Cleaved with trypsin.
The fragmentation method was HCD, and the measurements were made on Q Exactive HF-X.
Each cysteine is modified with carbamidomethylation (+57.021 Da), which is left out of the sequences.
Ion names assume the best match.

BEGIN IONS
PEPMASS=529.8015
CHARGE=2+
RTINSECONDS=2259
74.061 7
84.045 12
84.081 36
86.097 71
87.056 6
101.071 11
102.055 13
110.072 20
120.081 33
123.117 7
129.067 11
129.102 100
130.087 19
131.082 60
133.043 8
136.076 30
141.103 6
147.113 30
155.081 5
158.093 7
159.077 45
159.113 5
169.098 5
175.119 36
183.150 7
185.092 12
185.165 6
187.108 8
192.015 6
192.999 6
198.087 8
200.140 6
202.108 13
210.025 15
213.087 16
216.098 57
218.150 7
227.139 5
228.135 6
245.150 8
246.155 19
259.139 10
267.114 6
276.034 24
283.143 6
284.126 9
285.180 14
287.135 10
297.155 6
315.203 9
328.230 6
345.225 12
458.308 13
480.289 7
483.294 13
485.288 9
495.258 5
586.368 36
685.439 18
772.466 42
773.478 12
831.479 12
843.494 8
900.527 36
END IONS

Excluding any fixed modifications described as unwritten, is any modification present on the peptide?
No modification to report.

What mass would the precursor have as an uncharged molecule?
The calculation (m/z − 1.00728) × 2 returns 1057.588 Da.

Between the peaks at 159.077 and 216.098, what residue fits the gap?
The residue matching the gap of 57.021 is glycine (G), residue mass 57.021.

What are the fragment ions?
175.119 y1 +R | 246.155 y2 +A | 345.225 y3 +V | 458.308 y4 +L | 586.368 y5 +Q | 685.439 y6 +V | 772.466 y7 +S | 900.527 y9 +GA | 159.077 b2 +SA | 216.098 b3 +G | 287.135 b4 +A | 158.093 y1-NH3 | 198.087 b3-H2O | 131.082 a2 | 259.139 a4 | 129.067 int(AG) | 159.113 int(SV-CO) | 169.098 int(SV-H2O) | 187.108 int(SV) | 200.140 int(VQ-CO) | 228.135 int(VQ) | 84.045 imm(Q-NH3) | 86.097 imm(L/I) | 101.071 imm(Q)

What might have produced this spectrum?
SAGASVQLVAR
Estimated confidence: 99%

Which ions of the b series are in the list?
b2, b3 and b4.

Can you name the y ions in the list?
y1, y2, y3, y4, y5, y6, y7 and y9.

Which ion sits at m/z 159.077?
The m/z 159.077 peak is b2, meaning the first 2 residues (SA), charge 1+.